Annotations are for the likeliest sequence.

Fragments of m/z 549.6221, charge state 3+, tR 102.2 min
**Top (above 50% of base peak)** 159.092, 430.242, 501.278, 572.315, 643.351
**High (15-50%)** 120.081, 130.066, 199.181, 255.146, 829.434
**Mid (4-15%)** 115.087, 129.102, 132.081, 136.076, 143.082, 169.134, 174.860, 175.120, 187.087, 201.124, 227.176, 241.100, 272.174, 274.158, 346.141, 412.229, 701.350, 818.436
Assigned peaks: 175.120 (y1 +R) | 272.174 (y2 +P) | 430.242 (y4 +GT) | 501.278 (y5 +A) | 572.315 (y6 +A) | 643.351 (y7 +A) | 829.434 (y8 +W) | 227.176 (b2 +LL) | 818.436 (b7) | 255.146 (y2-NH3) | 412.229 (y4-H2O) | 701.350 (b6-H2O) | 199.181 (a2) | 115.087 (int(AA-CO)) | 143.082 (int(AA)) | 201.124 (int(TV)) | 120.081 (imm(F)) | 159.092 (imm(W))
Peptide matches:
1. LLEFDTVWAAAGTPR, secure, 99%
Calculated mass: 1645.8464 Da | Precursor error: -1.2 ppm | Explained intensity: 83% | Species: Paracoccus denitrificans | Observed mass: 1645.844 Da | Order not shown by the fragments: E3-V7, G12-T13

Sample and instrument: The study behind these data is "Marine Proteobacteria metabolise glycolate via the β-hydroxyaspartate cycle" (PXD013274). This sample is of Paracoccus denitrificans PD1222 origin. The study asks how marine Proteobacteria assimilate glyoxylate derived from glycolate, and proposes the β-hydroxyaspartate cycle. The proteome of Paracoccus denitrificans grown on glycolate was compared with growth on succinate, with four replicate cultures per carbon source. Recorded for this sample: strain: PD1222; material: cells; time: mid-exponential phase; extract: SDS lysate, tryptic peptides (SP3). The digest was prepared with trypsin. Instrument for these spectra: Q Exactive.